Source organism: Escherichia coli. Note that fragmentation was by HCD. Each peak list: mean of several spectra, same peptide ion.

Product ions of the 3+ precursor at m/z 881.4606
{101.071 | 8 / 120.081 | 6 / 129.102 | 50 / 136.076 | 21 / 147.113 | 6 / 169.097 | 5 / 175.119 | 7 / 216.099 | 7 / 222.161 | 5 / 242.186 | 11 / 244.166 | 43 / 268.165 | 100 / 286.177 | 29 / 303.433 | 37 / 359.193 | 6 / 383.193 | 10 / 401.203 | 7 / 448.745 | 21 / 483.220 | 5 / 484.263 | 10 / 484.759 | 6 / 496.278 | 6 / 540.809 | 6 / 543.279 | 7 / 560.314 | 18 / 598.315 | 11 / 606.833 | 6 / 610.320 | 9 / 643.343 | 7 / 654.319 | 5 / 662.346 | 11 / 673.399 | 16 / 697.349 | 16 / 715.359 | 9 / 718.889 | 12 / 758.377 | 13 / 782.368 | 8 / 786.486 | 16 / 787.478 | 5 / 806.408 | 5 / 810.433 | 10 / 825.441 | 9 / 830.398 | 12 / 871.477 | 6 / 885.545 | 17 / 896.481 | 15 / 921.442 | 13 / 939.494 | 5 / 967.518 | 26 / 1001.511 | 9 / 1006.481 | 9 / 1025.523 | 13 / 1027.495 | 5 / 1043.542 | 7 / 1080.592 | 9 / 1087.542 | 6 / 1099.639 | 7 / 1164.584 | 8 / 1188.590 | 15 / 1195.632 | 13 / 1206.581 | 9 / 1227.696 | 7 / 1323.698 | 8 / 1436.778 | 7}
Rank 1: ATLKPEGQAALDQLYSQLS[+42.0106]NLDPK, very high, 99%
Mods: acetylation on S19; Matched intensity: 64%; Organism: Escherichia coli
Peak identities: 101.07 (imm(Q)) | 129.10 (y1-H2O) | 136.08 (imm(Y)) | 147.11 (y1) | 216.10 (internal SQ) | 242.19 (internal LK) | 244.17 (y2) | 268.17 (b3-H2O) | 286.18 (b3) | 359.19 (y3) | 448.75 (b9²⁺) | 483.22 (internal PEGQA) | 484.26 (b10²⁺) | 484.76 (b10²⁺ isotope) | 540.81 (b11²⁺) | 598.32 (b12²⁺) | 662.35 (b13²⁺) | 697.35 (y6-H2O) | 715.36 (y6) | 718.89 (b14²⁺) | 810.43 (y7-H2O) | 825.44 (b8) | 896.48 (b9) | 939.49 (y8-NH3) | 967.52 (b10) | 1025.52 (y9-H2O) | 1043.54 (y9) | 1080.59 (b11) | 1188.59 (y10-H2O) | 1195.63 (b12) | 1206.58 (y10) | 1323.70 (b13) | 1436.78 (b14)